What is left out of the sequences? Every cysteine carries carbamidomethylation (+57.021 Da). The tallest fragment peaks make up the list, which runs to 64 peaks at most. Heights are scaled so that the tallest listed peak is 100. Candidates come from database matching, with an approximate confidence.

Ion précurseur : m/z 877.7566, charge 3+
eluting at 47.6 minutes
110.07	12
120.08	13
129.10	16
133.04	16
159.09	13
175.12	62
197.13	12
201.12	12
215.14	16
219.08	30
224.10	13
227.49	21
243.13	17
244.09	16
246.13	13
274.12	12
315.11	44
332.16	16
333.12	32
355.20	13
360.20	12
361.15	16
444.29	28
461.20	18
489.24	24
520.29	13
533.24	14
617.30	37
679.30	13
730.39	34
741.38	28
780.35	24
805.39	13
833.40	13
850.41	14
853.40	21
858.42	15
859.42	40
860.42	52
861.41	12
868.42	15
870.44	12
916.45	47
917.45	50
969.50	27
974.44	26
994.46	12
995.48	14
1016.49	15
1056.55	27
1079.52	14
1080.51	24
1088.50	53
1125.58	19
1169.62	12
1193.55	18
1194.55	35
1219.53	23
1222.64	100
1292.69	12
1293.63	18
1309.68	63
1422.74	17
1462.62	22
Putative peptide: LKETVGDLEAINEMNDELQENAR
Est. probability: 99%
PTMs: none
Formula: C108H179N31O43S
Calculated mass: 2630.2494 Da
Precursor error: -0.5 ppm
Intensity explained: 27%
Bond coverage: 13 of 22
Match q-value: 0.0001
Protein: Dynactin subunit 1 (DCTN1, A0A3Q1LJA4)
Protein positions: 495-517
Marked peaks: y1 (175.12) | y9 (1088.50) | y7 (859.42) | y5 (617.30) | y6 (730.39) | b10 (1056.55) | y8 (974.44) | y19 2+ (1080.51) | y4 (489.24) | y10 (1219.53) | y12 (1462.62) | b21 2+ (1193.55) | b11 (1169.62) | y3 (360.20)

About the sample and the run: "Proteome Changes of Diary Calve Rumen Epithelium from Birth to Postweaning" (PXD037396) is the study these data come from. The sample was taken from Bos taurus. Conditions of this sample: strain: Holstein; material: rumen epithelium. The proteins had been digested by trypsin. The instrument in this experiment was Q Exactive HF; ions were fragmented by HCD.